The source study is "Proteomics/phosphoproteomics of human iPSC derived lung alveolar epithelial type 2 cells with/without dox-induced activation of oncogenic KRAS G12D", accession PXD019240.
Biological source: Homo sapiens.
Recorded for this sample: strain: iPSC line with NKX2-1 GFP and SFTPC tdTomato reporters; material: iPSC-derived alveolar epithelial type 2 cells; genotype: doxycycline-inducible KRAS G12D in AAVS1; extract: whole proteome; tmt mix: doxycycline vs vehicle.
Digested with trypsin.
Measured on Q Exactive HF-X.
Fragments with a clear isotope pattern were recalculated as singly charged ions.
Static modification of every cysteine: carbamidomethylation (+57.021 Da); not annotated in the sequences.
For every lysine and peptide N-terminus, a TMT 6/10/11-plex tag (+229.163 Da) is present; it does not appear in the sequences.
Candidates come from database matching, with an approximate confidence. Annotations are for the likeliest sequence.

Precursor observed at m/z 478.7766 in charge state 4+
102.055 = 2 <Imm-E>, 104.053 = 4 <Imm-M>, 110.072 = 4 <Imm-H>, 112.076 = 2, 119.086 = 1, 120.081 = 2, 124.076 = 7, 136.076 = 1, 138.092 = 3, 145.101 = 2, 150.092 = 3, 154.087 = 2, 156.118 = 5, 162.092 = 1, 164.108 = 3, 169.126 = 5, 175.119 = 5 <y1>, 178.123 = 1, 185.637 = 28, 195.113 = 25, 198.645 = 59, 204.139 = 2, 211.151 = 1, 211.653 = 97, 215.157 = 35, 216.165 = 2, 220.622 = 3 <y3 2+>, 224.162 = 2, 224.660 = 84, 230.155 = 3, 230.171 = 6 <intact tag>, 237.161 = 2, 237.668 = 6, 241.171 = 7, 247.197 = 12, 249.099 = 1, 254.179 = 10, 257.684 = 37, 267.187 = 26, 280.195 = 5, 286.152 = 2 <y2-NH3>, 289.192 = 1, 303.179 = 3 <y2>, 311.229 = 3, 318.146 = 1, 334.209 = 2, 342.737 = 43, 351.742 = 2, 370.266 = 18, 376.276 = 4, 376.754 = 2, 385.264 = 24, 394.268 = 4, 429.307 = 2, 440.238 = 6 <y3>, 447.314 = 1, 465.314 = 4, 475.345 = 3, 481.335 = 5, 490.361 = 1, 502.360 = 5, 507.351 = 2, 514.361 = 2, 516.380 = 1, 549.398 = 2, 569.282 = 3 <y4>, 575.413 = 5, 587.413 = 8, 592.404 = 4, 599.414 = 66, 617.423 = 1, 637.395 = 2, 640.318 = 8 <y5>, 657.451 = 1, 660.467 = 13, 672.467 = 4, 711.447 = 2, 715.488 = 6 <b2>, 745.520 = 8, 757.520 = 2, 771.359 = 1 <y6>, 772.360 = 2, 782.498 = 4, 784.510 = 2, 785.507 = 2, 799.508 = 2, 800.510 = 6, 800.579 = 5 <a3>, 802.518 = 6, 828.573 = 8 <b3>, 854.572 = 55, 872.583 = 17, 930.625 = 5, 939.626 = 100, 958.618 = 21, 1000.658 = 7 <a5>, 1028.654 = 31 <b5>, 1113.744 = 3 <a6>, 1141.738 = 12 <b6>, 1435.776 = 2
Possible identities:
1. KQLEALMAEHQR (90%)
Formula: C77[13C]8H144N22[15N]2O23S
Calculated mass: 1911.0766 Da
Precursor error: +0.4 ppm
Cleavages seen: 9 of 11
Observed mass: 1911.077 Da
Residues the ladder does not order: K1-Q2, E4-A5